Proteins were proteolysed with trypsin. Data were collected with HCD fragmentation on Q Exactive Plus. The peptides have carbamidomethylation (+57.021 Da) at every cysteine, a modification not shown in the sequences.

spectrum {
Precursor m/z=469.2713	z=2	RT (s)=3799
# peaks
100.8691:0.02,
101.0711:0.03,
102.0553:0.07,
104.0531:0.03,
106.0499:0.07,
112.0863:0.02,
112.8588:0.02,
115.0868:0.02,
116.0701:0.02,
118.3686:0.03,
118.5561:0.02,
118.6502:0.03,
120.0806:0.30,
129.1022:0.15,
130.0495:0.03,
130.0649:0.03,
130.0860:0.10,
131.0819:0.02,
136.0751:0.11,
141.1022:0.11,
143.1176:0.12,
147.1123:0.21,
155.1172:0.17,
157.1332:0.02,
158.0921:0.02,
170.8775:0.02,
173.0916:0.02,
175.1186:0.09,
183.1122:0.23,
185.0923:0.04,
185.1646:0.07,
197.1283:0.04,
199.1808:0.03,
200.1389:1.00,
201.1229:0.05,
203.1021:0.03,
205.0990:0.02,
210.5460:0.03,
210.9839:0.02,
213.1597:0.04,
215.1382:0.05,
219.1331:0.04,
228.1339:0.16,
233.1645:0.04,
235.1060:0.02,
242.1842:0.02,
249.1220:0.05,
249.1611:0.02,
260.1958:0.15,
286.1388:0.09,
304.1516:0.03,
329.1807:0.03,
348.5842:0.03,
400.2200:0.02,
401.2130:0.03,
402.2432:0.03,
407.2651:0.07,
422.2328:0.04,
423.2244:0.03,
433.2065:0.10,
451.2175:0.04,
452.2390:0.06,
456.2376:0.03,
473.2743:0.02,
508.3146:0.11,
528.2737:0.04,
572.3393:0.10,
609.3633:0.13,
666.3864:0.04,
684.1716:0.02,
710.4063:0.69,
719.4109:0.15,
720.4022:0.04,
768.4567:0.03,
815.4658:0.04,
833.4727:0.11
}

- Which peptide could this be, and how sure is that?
  NITTTFLK 0.99

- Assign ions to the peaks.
  a2	200.14
y6	710.41
immonium F	120.08
y1	147.11
b2	228.13
y2	260.20
y1-H2O	129.10
y5	609.36
y4	508.31
y1-NH3	130.09
int TTT-H2O	286.14
y3	407.27
int TF	249.12
int IT	215.14
int TTTF	451.22
int IT-H2O	197.13
int TT-H2O	185.09
int TT	203.10
int TTT	304.15
b3	329.18
y2-H2O	242.18

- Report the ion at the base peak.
  The ion at m/z 200.1389 is a2, corresponding to the first 2 residues (NI), charge 1+, minus CO.

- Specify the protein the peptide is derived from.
  Uncharacterized protein (AXG93_1247s1210, A0A176WN21), residues 397 to 404; it is shared, with other genes numbering 1.

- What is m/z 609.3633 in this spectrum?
  m/z 609.3633 corresponds to y5, i.e. the last 5 residues (TTFLK), charge 1+.